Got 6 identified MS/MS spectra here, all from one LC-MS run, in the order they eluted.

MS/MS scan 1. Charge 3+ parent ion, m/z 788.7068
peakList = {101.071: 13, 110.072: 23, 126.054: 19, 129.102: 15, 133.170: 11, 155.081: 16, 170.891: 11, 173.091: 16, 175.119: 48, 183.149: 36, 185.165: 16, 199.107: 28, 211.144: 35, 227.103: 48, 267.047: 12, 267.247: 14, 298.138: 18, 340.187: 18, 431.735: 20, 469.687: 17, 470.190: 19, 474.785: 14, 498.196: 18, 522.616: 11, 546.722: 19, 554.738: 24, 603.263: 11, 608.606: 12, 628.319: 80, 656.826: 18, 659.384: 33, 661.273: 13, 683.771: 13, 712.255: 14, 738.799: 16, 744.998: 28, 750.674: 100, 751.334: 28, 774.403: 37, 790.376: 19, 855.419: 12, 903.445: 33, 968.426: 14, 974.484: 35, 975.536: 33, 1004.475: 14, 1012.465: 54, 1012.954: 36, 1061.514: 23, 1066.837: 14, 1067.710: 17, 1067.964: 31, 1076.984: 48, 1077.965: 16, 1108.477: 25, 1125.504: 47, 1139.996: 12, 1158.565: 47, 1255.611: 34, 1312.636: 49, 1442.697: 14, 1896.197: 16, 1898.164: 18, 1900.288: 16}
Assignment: LPEAENMHEGPPSAEDNGTLVR isolated at M+1
Estimated confidence: secure
Mods: none | Explained intensity: 63% | Neutral mass: 2363.099 Da (M+1 peak)
Peaks accounted for:
175.119 → y1
659.384 → y6
774.403 → y7
903.445 → y8
974.484 → y9
1061.514 → y10
1158.565 → y11
1255.611 → y12
628.319 → y12^2+
1312.636 → y13
656.826 → y13^2+
1012.465 → y19^2+
1076.984 → y20^2+
1125.504 → y21^2+
750.674 → y21^3+
211.144 → b2
340.187 → b3
1108.477 → b10
554.738 → b10^2+
603.263 → b11^2+
968.426 → y18-NH3^2+
1067.964 → y20-H2O^2+
183.149 → a2
155.081 → int GP
199.107 → int PE-CO
227.103 → int PE
298.138 → int PEA
110.072 → H immonium

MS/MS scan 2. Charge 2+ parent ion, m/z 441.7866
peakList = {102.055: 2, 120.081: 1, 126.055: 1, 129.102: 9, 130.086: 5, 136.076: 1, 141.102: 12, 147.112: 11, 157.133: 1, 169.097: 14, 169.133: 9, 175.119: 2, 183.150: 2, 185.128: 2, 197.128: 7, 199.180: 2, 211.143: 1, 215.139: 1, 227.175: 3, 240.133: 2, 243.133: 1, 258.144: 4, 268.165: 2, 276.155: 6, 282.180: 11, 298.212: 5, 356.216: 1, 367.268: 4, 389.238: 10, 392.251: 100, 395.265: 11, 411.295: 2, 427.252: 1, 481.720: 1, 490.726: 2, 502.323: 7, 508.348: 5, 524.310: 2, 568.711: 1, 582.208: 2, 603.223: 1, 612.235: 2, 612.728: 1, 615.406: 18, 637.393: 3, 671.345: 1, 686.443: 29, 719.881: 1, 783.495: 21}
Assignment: VPALIIEK
Estimated confidence: secure
Mods: none | Explained intensity: 91% | From protein: indole-3-pyruvate monooxygenase (Mp_6g01420, A0AAF6BME2) | Neutral mass: 881.559 Da
Peaks accounted for:
147.112 → y1
276.155 → y2
389.238 → y3
502.323 → y4
615.406 → y5
686.443 → y6
783.495 → y7
392.251 → y7^2+
197.128 → b2
268.165 → b3
129.102 → y1-H2O
130.086 → y1-NH3
258.144 → y2-H2O
169.133 → a2
141.102 → int PA-CO
157.133 → int AL-CO
169.097 → int PA
185.128 → int AL
199.180 → int LI-CO
215.139 → int IE-CO
227.175 → int LI
243.133 → int IE
282.180 → int PAL
298.212 → int ALI
356.216 → int IIE
395.265 → int PALI
411.295 → int ALII
508.348 → int PALII
637.393 → int PALIIE
102.055 → E immonium

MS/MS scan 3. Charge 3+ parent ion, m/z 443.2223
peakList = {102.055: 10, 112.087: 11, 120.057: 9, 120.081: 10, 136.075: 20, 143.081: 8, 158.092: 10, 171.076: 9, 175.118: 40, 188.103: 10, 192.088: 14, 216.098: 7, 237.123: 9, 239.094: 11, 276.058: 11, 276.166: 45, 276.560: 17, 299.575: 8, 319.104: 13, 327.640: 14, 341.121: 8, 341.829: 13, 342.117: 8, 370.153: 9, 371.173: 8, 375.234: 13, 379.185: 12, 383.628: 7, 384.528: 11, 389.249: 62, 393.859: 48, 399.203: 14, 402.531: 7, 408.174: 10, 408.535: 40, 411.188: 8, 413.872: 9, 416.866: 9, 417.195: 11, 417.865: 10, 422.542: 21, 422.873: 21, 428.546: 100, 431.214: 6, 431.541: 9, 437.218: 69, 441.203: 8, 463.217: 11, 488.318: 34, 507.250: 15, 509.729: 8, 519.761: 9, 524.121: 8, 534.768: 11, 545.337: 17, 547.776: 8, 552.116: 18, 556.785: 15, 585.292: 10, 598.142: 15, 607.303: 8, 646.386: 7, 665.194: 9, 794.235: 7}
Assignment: NTVESITGIISR with a calcium ion in place of two protons (+37.947 Da); the site is not settled
Estimated confidence: probable
Neutral mass: 1326.645 Da
Peaks accounted for:
175.118 → y1
375.234 → y3
488.318 → y4
545.337 → y5
646.386 → y6
507.250 → y9^2+
556.785 → y10^2+
607.303 → y11^2+
216.098 → b2
158.092 → y1-NH3
547.776 → y10-H2O^2+
188.103 → a2
437.218 → p-H2O^3+
112.087 → R-NH3 immonium

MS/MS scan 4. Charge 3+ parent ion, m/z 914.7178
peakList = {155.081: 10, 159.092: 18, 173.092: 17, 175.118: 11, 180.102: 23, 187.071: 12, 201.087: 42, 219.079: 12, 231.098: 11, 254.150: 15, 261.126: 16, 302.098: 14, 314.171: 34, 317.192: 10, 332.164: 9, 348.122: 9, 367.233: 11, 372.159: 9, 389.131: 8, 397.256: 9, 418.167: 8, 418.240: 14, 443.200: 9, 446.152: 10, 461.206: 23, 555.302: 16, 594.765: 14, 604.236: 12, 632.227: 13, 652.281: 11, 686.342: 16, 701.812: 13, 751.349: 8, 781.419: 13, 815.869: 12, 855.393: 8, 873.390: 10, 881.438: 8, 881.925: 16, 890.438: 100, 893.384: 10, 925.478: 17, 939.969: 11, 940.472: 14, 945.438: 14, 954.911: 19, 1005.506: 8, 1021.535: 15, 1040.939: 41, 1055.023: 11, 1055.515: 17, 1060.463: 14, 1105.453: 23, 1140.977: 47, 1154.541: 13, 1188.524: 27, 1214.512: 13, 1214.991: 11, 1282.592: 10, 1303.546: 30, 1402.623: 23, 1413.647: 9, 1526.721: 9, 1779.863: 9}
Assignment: AELM[+15.9949]AEGDYDEVVDGADC[+57.0215]VMHTAAR isolated at M+1
Estimated confidence: secure
Mods: oxidation on M4 and carbamidomethylation on C18 | Explained intensity: 54% | From protein: 3-beta hydroxysteroid dehydrogenase/isomerase domain-containing protein (AXG93_3105s1020, A0A176WLS5) | Neutral mass: 2741.132 Da (M+1 peak)
Peaks accounted for:
175.118 → y1
317.192 → y3
418.240 → y4
555.302 → y5
686.342 → y6
945.438 → y8
1060.463 → y9
1188.524 → y11
594.765 → y11^2+
1303.546 → y12
652.281 → y12^2+
1402.623 → y13
701.812 → y13^2+
751.349 → y14^2+
815.869 → y15^2+
873.390 → y16^2+
954.911 → y17^2+
1040.939 → y19^2+
1105.453 → y20^2+
1140.977 → y21^2+
201.087 → b2
314.171 → b3
461.206 → b4
443.200 → b4-H2O
173.092 → a2
187.071 → int EG
219.079 → int M[+15.9949]A
261.126 → int LM[+15.9949]
302.098 → int EGD
332.164 → int LM[+15.9949]A
348.122 → int M[+15.9949]AE

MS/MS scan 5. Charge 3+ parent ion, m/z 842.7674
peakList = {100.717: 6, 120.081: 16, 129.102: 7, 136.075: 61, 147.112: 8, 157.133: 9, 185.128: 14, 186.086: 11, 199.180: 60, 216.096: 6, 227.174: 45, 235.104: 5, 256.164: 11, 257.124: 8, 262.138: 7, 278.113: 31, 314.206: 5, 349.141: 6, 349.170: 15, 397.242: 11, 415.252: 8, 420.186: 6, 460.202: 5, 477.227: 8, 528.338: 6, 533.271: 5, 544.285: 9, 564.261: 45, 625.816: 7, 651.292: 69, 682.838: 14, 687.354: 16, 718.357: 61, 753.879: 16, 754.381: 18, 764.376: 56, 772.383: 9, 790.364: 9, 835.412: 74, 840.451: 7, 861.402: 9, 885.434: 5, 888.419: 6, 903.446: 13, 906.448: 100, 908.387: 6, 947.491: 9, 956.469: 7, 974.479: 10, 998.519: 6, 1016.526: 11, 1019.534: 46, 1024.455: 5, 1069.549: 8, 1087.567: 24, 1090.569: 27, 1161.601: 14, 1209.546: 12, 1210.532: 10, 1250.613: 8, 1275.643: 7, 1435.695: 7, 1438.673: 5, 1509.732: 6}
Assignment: IISTLDEMLAYNAALAALSSQSDK isolated at M+1
Estimated confidence: secure
Mods: none | Explained intensity: 75% | From protein: Uncharacterized protein (AXG93_1712s1150, A0A176VYW6) | Neutral mass: 2525.280 Da (M+1 peak)
Peaks accounted for:
147.112 → y1
262.138 → y2
349.170 → y3
477.227 → y4
564.261 → y5
651.292 → y6
764.376 → y7
835.412 → y8
906.448 → y9
1019.534 → y10
1090.569 → y11
1161.601 → y12
1275.643 → y13
1509.732 → y15
227.174 → b2
314.206 → b3
415.252 → b4
528.338 → b5
903.446 → b8
1016.526 → b9
1087.567 → b10
1435.695 → b13
129.102 → y1-H2O
460.202 → y4-NH3
397.242 → b4-H2O
885.434 → b8-H2O
998.519 → b9-H2O
1069.549 → b10-H2O
199.180 → a2
157.133 → int LA-CO
185.128 → int LA
186.086 → int NA
216.096 → int SQ
235.104 → int AY
256.164 → int AAL
257.124 → int NAA
278.113 → int YN
420.186 → int AYNA
136.075 → Y immonium

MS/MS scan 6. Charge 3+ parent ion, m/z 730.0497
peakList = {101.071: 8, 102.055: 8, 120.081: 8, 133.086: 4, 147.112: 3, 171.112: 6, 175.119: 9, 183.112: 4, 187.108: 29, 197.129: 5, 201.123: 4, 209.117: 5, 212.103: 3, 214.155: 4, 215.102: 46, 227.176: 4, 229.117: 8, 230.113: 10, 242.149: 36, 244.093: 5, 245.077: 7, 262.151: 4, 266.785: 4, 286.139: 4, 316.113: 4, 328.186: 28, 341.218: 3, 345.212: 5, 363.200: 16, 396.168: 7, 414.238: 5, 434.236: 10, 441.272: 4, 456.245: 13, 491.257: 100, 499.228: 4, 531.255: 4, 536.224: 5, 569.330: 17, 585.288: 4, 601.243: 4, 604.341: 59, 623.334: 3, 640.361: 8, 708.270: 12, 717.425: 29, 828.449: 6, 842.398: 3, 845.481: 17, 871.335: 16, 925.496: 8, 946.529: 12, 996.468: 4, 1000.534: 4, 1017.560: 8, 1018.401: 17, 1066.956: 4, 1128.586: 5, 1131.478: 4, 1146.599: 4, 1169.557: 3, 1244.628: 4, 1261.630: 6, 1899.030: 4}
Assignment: DVLQLADGLDEATQLLGATSR isolated at M+2
Estimated confidence: secure
Mods: none | Explained intensity: 80% | From protein: Nicastrin (Mp_3g24730, A0AAF6B4G0) | Neutral mass: 2187.127 Da (M+2 peak)
Peaks accounted for:
175.119 → y1
262.151 → y2
363.200 → y3
434.236 → y4
491.257 → y5
604.341 → y6
717.425 → y7
845.481 → y8
946.529 → y9
1017.560 → y10
1146.599 → y11
1261.630 → y12
215.102 → b2
328.186 → b3
456.245 → b4
569.330 → b5
640.361 → b6
925.496 → b9
1169.557 → b11
828.449 → y8-NH3
414.238 → y8-H2O^2+
1000.534 → y10-NH3
623.334 → b6-NH3
187.108 → a2
171.112 → int GL
201.123 → int LD-CO
212.103 → int TQ-H2O
214.155 → int LQ-CO
227.176 → int LL
229.117 → int LD
230.113 → int TQ
242.149 → int LQ
244.093 → int ADG
245.077 → int DE
286.139 → int DGL
316.113 → int DEA
341.218 → int VLQ
101.071 → Q immonium
102.055 → E immonium

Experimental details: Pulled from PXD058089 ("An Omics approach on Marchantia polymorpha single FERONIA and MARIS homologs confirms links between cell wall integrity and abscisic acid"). The specimen is from Marchantia polymorpha. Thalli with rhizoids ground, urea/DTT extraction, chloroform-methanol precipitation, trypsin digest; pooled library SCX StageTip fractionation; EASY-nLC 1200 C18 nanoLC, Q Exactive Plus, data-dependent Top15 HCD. Sample details: run type: fraction series; material: thallus with rhizoids; pooled conditions: Tak-1, Tak-2, Mpfer-1, Mpmri-1; extract: strong cation exchange fractionation; fraction: SCX fraction 6. Proteolysis was carried out with trypsin. The measurements used Q Exactive Plus as the mass spectrometer and HCD for fragmentation.